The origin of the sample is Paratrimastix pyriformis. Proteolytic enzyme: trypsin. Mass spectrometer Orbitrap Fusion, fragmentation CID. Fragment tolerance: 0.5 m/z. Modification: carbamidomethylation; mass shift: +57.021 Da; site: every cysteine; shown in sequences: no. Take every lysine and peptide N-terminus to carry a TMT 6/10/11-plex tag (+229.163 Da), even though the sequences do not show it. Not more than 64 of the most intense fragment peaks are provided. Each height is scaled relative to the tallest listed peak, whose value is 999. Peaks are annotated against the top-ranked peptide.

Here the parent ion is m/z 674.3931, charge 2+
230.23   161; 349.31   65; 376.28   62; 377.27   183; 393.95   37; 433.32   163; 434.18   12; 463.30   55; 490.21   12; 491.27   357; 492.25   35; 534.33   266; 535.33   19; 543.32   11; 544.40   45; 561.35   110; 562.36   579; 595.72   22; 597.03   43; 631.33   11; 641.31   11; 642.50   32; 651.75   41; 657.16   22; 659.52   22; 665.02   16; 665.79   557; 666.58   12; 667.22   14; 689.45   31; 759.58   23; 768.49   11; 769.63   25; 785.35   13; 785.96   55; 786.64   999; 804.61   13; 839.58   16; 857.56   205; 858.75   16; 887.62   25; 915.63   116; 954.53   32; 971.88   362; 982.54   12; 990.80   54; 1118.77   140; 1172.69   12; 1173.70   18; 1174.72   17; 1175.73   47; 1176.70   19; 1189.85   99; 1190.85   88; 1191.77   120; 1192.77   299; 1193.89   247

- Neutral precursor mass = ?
  The value is 1346.772 Da, the product of (m/z − 1.00728) and 2.

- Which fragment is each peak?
  786.64: y5
562.36: b3
665.79: parent-H2O++
491.27: b2
534.33: a3
857.56: y6
377.27: b1
433.32: y2
915.63: b6
561.35: y3
349.31: a1
376.28: y1
463.30: a2
393.95: y5++
492.25: b2 isotope
642.50: b4-NH3
689.45: y4
887.62: a6
659.52: b4
858.75: y6 isotope
434.18: y2 isotope

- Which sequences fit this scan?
    FNAPQQGK	99%

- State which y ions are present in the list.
  y1, y2, y3, y4, y5 and y6.

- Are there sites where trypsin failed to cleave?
  No missed cleavages.